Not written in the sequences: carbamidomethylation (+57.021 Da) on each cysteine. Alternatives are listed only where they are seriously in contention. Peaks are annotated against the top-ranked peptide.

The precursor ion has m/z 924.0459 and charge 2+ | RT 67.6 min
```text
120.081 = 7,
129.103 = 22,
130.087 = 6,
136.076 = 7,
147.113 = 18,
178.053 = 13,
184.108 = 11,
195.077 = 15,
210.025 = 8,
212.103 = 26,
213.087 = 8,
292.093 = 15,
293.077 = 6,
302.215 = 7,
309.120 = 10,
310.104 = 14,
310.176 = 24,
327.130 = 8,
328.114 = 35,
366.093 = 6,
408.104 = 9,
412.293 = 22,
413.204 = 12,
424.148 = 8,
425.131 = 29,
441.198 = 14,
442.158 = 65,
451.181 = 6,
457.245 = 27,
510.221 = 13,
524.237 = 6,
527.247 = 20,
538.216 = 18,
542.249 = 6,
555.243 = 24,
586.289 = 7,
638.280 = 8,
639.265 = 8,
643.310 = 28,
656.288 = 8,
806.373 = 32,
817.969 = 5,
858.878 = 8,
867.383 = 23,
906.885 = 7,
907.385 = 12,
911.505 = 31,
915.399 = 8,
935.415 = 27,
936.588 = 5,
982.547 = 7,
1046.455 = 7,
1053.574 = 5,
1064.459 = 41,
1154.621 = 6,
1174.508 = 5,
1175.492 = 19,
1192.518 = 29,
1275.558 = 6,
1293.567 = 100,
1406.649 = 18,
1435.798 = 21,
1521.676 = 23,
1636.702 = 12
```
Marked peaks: 147.113 y1 +K | 911.505 y8 | 982.547 y9 +A | 1053.574 y10 +A | 1154.621 y11 +T | 1435.798 y14 +PLA | 817.969 y16^2 +KA | 412.293 b4 | 936.588 b10 | 129.103 y1-H2O | 130.087 y1-NH3
Candidate: VLKAPLATAAPPCSPLLK
Confidence: 90%
Elemental formula: C85H147N21O22S; Calculated monoisotopic mass: 1846.0750 Da; Intensity explained: 14%; Backbone bonds with an ion: 7 of 17; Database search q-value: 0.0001; Species: Homo sapiens; Neutral mass: 1846.077 Da
Apparently also in the isolation window: NPDDITQEEYGEFYK (2+), giving 212.103 b2 | 310.176 y2 | 327.130 b3 | 442.158 b4 | 457.245 y3 | 555.243 b5 | 586.289 y4 | 643.310 y5 | 656.288 b6 | 806.373 y6 | 935.415 y7 | 1064.459 y8 | 1192.518 y9 | 1293.567 y10 | 1406.649 y11 | 1521.676 y12 | 1636.702 y13

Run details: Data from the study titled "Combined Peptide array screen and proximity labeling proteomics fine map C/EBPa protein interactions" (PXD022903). The sample was obtained from Homo sapiens. Conditions of this sample: strain: NB4; material: cells; extract: neutravidin pulldown of biotinylated proteins; method: BioID, label-free DDA, Q Exactive HF-X. The protease here was trypsin. Fragmented by HCD.